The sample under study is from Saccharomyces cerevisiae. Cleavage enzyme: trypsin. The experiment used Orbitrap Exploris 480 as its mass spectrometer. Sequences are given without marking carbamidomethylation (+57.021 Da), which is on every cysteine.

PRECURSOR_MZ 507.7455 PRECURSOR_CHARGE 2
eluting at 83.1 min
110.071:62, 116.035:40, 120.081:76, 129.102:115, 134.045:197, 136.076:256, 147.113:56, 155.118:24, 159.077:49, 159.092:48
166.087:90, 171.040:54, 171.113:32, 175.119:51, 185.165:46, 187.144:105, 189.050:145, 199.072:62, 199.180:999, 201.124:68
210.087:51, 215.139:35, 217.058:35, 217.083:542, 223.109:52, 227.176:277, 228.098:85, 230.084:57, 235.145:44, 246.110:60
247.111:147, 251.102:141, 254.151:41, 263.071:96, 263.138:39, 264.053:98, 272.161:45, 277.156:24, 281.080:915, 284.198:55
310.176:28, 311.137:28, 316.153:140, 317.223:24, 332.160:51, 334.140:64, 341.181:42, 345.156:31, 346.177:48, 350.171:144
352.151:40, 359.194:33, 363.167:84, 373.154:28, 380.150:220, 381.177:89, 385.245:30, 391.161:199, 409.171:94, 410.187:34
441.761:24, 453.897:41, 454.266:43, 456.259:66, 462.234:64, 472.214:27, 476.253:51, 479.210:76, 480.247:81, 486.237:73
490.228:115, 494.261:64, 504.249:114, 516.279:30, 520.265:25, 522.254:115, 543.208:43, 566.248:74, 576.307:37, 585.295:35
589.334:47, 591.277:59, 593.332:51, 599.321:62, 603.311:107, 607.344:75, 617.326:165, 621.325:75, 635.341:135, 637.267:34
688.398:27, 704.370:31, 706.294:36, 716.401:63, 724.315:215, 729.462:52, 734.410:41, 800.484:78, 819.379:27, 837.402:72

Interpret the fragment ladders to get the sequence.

Precursor: m/z 507.7455; charge: 2+; neutral mass: 1013.476 Da.

From a start of water plus a proton (19.018), the y ions read from the C-terminal end:
y1 134.045: +115.027 = D
y2 281.080: +147.035 = M(+15.99)
y3 380.150: +99.070 = V
y4 543.208: +163.058 = Y
Final y -> MH+: 471.28 = a gap that this step does not resolve

b series, N-terminal end first, starting from the mass of a proton (1.007):
b2 227.176: +226.169 = perhaps L/I + L/I
b3 284.198: +57.022 = G
b4 385.245: +101.047 = T
b6 635.341: +250.096 = a gap, perhaps S + Y
b7 734.410: +99.069 = V
Mass difference, last b ion to MH+ minus H2O: 262.06 = a gap, perhaps D + M(+15.99), or M + M

Across the two ladders, b 385.245 to the complement of y 543.208: 87.04 = S

Result: <gap 226.169>GTSYVM[+15.9949]D, incomplete where a mass is shown.

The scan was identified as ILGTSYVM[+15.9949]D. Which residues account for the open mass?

IL accounts for the 226.169 gap (calc. 226.168).
Its calculated mass is 1013.474 Da, and the precursor gives 1013.476.

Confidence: 99%
Peak annotations: 134.045 is y1+, 281.080 is y2+, 380.150 is y3+, 543.208 is y4+, 227.176 is b2+, 284.198 is b3+, 385.245 is b4+, 635.341 is b6+, 734.410 is b7+, 116.035 is y1-H2O+, 217.083 is y2-CH4SO+, 263.071 is y2-H2O+, 316.153 is y3-CH4SO+, 566.248 is y5-CH4SO+, 724.315 is y7-CH4SO+, 837.402 is y8-CH4SO+, 454.266 is b5-H2O+, 617.326 is b6-H2O+, 716.401 is b7-H2O+, 199.180 is a2+, 607.344 is a6+, 228.098 is internal-GTS-H2O, 246.110 is internal-GTS, 254.151 is internal-LGT-H2O, 272.161 is internal-LGT, 332.160 is internal-SYV-H2O, 334.140 is internal-TSY-H2O, 350.171 is internal-SYV, 352.151 is internal-TSY, 359.194 is internal-LGTS, 409.171 is internal-GTSY, 136.076 is imm Y